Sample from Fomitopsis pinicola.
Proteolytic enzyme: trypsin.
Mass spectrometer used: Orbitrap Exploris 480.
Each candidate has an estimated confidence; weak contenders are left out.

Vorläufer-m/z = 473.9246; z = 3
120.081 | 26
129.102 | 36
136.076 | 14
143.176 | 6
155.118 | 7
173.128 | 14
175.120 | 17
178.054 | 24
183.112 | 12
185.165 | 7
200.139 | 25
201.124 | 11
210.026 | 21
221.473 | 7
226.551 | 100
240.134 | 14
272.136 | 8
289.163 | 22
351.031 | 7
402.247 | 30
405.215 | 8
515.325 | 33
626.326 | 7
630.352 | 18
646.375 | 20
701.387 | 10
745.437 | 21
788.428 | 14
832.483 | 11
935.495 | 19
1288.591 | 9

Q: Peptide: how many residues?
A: It contains 12 residues.

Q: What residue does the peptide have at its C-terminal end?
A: It is arginine (R).

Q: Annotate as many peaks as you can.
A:
  175.120 y1+ +R
  289.163 y2+ +N
  402.247 y3+ +I
  515.325 y4+ +L
  630.352 y5+ +D
  701.387 y6+ +A
  788.428 y7+ +S
  935.495 y8+ +F
  272.136 y2-NH3+
  200.139 a2+
  405.215 internal EKF
  120.081 imm F

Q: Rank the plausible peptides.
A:
  NLEKFSADLINR - 99%

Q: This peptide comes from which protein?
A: 40S ribosomal protein S20 (DAEQUDRAFT_703080, A0A165TI18, Daedalea quercina), residues 37 to 48 (other genes whose proteins hold it: 1).

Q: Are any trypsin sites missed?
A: Total missed: 1 (after K4).

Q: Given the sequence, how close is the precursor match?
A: Calculated m/z: 473.9245; error: +0.1 ppm.

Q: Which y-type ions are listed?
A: y1, y2, y3, y4, y5, y6, y7 and y8.